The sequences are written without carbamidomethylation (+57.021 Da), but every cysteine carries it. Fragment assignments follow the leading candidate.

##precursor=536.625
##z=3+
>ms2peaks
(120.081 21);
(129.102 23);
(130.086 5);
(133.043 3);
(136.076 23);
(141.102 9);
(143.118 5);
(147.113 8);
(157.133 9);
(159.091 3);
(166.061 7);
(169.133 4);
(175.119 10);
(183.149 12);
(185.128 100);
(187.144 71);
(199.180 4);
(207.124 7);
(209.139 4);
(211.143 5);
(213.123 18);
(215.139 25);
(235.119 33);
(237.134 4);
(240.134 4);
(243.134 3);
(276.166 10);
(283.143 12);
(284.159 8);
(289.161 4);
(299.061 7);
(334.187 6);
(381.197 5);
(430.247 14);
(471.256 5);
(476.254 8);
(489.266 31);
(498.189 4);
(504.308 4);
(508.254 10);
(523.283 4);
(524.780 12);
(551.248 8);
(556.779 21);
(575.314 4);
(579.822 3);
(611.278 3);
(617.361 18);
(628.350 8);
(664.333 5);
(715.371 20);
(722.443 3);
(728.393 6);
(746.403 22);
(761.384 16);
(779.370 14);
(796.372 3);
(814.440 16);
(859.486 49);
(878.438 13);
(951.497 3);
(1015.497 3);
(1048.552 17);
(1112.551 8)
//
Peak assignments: 175.119 is y1, 276.166 is y2, 575.314 is y5, 779.370 is y7, 878.438 is y8, 1015.497 is y9, 508.254 is y9^2, 1112.551 is y10, 556.779 is y10^2, 213.123 is b2, 284.159 is b3, 715.371 is y7-64, 814.440 is y8-64, 951.497 is y9-64, 476.254 is y9-64^2, 1048.552 is y10-64, 524.780 is y10-64^2, 185.128 is a2, 334.187 is int. VPH
Best candidate: (+26)-SVALVPHVGM(ox)GLETR
Probability correct: 80%
Alternative assignments: none of these (20%)

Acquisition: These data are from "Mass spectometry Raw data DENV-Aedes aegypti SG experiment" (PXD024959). The study covers Aedes aegypti and Dengue virus. Proteolysis was carried out with trypsin.